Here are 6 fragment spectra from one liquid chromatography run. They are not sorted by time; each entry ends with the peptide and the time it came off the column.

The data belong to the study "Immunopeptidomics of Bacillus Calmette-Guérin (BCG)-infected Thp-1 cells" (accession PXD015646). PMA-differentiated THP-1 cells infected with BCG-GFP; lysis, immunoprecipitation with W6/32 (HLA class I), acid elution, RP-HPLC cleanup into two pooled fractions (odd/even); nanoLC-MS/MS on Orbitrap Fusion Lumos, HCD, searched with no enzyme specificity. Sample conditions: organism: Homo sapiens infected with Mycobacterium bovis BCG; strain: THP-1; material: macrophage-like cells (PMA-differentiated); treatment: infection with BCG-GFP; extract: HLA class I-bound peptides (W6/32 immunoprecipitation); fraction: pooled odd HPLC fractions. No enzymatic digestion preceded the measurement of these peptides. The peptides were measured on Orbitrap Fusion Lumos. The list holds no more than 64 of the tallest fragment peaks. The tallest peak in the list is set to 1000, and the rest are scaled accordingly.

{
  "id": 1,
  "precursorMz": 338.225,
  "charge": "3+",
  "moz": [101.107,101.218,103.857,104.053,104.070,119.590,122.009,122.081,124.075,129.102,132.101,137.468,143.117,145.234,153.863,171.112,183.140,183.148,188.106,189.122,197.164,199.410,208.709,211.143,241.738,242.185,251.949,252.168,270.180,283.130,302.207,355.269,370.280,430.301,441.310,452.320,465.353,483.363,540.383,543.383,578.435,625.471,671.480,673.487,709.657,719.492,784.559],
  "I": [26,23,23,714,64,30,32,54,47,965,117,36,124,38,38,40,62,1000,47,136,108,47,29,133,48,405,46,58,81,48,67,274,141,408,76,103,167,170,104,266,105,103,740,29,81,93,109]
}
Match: MPIKLKIGL - confident
Peak labels:
* 101.107 = immonium K
* 104.053 = immonium M
* 132.101 = y(1)
* 171.112 = y(2)-H2O
* 189.122 = y(2)
* 302.207 = y(3)
* 355.269 = internal-IKL
* 370.280 = internal-KLK
* 430.301 = y(4)
* 441.310 = y(8)^2
* 452.320 = internal-PIKL
* 483.363 = internal-IKLK
* 543.383 = y(5)
* 671.480 = y(6)
* 784.559 = y(7)
RT (min): 59.8

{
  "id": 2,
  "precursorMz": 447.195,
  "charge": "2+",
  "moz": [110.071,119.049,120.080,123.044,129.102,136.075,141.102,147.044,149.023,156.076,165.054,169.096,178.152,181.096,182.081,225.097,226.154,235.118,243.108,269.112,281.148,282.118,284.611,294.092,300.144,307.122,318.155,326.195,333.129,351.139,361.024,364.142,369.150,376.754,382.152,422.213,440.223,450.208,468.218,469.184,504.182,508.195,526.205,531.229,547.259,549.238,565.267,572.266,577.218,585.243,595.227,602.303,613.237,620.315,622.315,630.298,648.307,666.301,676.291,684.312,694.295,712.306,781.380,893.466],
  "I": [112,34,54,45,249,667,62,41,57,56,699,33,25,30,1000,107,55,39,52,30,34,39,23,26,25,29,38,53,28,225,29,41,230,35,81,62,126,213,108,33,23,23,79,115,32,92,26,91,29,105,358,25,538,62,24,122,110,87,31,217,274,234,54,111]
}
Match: M[+15.9949]PHSGSVY - confident
Peak labels:
* 110.071 = immonium H
* 136.075 = immonium Y
* 181.096 = b(2)-CH4SO
* 182.081 = y(1)
* 225.097 = internal-HS
* 235.118 = internal-PH
* 281.148 = y(2)
* 282.118 = internal-HSG
* 307.122 = b(6)^2
* 318.155 = b(3)-CH4SO
* 364.142 = b(3)-H2O
* 369.150 = internal-HSGS
* 382.152 = b(3)
* 469.184 = b(4)
* 508.195 = b(5)-H2O
* 526.205 = b(5)
* 549.238 = b(6)-CH4SO
* 565.267 = internal-PHSGSV
* 585.243 = a(6)
* 595.227 = b(6)-H2O
* 613.237 = b(6)
* 648.307 = b(7)-CH4SO
* 684.312 = a(7)
* 694.295 = b(7)-H2O
* 712.306 = b(7)
RT (min): 27.6

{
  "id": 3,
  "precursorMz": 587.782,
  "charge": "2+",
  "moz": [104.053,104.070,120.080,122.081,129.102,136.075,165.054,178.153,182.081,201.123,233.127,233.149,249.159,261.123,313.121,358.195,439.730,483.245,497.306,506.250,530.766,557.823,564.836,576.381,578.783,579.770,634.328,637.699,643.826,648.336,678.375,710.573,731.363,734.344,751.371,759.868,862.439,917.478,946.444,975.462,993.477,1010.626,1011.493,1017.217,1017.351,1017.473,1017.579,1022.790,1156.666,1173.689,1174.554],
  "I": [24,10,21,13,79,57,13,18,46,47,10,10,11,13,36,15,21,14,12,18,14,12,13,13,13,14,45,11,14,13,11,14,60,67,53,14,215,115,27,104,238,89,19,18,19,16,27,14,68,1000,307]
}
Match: DLYRGEKMY - confident
Peak labels:
* 104.053 = immonium M
* 136.075 = immonium Y
* 182.081 = y(1)
* 201.123 = a(2)
* 313.121 = y(2)
* 734.344 = b(6)
* 862.439 = b(7)
* 946.444 = y(7)
* 975.462 = b(8)-H2O
* 993.477 = b(8)
* 1174.554 = precursor
RT (min): 43.1

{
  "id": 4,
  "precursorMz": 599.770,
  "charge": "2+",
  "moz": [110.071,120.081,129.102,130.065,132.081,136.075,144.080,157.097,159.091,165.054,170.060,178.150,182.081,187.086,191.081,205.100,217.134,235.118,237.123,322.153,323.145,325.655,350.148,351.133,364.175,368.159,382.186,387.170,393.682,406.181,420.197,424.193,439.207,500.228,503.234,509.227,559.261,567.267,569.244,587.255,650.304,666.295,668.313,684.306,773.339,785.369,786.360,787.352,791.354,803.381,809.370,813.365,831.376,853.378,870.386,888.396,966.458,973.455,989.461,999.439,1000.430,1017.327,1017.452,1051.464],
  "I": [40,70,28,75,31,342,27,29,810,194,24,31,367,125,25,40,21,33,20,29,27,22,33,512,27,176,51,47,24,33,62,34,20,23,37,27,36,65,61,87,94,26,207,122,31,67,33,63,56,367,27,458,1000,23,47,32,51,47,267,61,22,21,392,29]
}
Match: FPHGQTYWY - confident
Peak labels:
* 110.071 = immonium H
* 120.081 = immonium F
* 136.075 = immonium Y
* 159.091 = immonium W
* 182.081 = y(1)
* 217.134 = a(2)
* 235.118 = internal-PH
* 323.145 = internal-HGQ
* 325.655 = b(6)-H2O^2
* 350.148 = y(2)-H2O
* 364.175 = b(3)-H2O
* 368.159 = y(2)
* 382.186 = b(3)
* 420.197 = internal-PHGQ
* 424.193 = internal-HGQT
* 439.207 = b(4)
* 500.228 = b(8)-H2O^2
* 509.227 = b(8)^2
* 567.267 = b(5)
* 650.304 = b(6)-H2O
* 668.313 = b(6)
* 684.306 = internal-PHGQTY
* 803.381 = a(7)
* 813.365 = b(7)-H2O
* 831.376 = b(7)
* 989.461 = a(8)
* 999.439 = b(8)-H2O
* 1000.430 = b(8)-NH3
* 1017.452 = b(8)
* 1051.464 = y(8)
RT (min): 60.0

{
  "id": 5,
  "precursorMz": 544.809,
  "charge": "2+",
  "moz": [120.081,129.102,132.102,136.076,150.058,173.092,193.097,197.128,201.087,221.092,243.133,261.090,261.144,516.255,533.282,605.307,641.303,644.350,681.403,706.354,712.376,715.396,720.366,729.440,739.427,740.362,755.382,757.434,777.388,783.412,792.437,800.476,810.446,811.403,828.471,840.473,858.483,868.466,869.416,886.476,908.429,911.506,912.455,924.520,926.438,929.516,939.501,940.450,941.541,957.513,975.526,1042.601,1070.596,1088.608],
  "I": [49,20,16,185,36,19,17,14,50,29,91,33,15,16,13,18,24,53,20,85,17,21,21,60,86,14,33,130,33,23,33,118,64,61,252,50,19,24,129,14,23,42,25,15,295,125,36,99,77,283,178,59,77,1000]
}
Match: FPRDKLAEL - confident
Peak labels:
* 120.081 = immonium F
* 132.102 = y(1)
* 243.133 = y(2)-H2O
* 261.144 = y(2)
* 516.255 = b(4)
* 644.350 = b(5)
* 681.403 = internal-PRDKLA
* 729.440 = a(6)
* 739.427 = b(6)-H2O
* 757.434 = b(6)
* 800.476 = a(7)
* 828.471 = b(7)
* 924.520 = y(8)-NH3
* 929.516 = a(8)
* 939.501 = b(8)-H2O
* 941.541 = y(8)
* 957.513 = b(8)
* 1088.608 = precursor
Probable co-eluting peptide: YGYTRVAEM/2 at m/z 545.26, with y(1) 150.058, b(2) 221.092, y(5) 605.307, b(5) 641.303, y(6) 706.354, b(7) 811.403, y(7) 869.416, y(8) 926.438, b(8) 940.450
RT (min): 46.7

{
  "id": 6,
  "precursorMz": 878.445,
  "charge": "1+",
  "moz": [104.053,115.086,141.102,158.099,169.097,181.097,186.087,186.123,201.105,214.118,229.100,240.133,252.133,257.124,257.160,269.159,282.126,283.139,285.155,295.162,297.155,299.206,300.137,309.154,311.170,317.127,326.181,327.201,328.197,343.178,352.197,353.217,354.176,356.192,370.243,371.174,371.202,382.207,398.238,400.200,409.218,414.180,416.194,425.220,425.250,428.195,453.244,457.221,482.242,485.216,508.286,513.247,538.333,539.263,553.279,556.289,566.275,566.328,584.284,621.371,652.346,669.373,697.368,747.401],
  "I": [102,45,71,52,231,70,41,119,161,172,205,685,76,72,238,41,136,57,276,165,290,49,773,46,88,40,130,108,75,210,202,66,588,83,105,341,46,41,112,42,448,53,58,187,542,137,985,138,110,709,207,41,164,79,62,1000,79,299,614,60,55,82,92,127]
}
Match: MPAAGGVLY - confident
Peak labels:
* 104.053 = immonium M
* 186.087 = internal-AGG
* 201.105 = a(2)
* 214.118 = internal-GGV
* 229.100 = b(2)
* 240.133 = internal-PAA
* 257.124 = internal-AAGG
* 285.155 = internal-AGGV
* 295.162 = y(2)
* 297.155 = internal-PAAG
* 300.137 = b(3)
* 327.201 = internal-GGVL
* 343.178 = a(4)
* 354.176 = internal-PAAGG
* 371.174 = b(4)
* 400.200 = a(5)
* 428.195 = b(5)
* 453.244 = internal-PAAGGV
* 457.221 = a(6)
* 485.216 = b(6)
* 556.289 = a(7)
* 566.275 = b(7)-H2O
* 584.284 = b(7)
* 669.373 = a(8)
* 697.368 = b(8)
* 747.401 = y(8)
RT (min): 66.7